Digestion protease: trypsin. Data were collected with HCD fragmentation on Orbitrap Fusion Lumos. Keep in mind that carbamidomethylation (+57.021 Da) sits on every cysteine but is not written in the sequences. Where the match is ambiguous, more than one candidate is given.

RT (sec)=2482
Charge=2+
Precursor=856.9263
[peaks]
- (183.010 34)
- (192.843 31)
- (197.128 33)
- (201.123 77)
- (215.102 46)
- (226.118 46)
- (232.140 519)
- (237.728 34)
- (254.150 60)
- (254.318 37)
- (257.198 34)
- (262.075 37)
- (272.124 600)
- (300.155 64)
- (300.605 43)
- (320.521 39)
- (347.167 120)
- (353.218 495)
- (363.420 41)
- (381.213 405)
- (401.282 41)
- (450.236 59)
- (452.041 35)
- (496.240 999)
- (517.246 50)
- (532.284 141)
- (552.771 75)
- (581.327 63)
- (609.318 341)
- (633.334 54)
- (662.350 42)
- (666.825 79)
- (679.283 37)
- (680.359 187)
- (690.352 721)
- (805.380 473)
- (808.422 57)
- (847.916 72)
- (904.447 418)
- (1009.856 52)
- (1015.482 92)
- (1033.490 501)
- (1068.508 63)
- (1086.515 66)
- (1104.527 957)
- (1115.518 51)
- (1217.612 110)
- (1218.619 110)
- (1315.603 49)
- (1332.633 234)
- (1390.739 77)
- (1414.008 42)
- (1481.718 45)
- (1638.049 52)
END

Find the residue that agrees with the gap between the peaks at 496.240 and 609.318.
The residue mass of leucine or isoleucine (L/I) is 113.084, which matches the gap of 113.078.

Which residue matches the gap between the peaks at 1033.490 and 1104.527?
The peaks are 71.037 apart, matching alanine (A) with residue mass 71.037.

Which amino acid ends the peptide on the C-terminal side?
Arginine, written R.

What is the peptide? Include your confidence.
[-17.0265]-QLGVDIAEVDGTGKDGR
Confidence: 99%
Other candidates: none

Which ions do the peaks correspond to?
{"232.140": "y2", "347.167": "y3", "532.284": "y5", "633.334": "y6", "690.352": "y7", "805.380": "y8", "904.447": "y9", "1033.490": "y10", "517.246": "y10^2", "1104.527": "y11", "552.771": "y11^2", "1217.612": "y12", "1332.633": "y13", "666.825": "y13^2", "381.213": "b4", "496.240": "b5", "609.318": "b6", "680.359": "b7", "1481.718": "b15", "1015.482": "y10-H2O", "1086.515": "y11-H2O", "1315.603": "y13-NH3", "662.350": "b7-H2O", "197.128": "a2", "254.150": "a3", "353.218": "a4", "581.327": "a6", "847.916": "precursor-H2O^2", "215.102": "internal VD", "272.124": "internal GVD", "300.155": "internal DIA", "1218.619": "y12 isotope"}

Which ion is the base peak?
What appears at m/z 496.240 is b5, namely the first 5 residues (QLGVD), charge 1+.

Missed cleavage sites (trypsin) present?
The count is 1, after K14.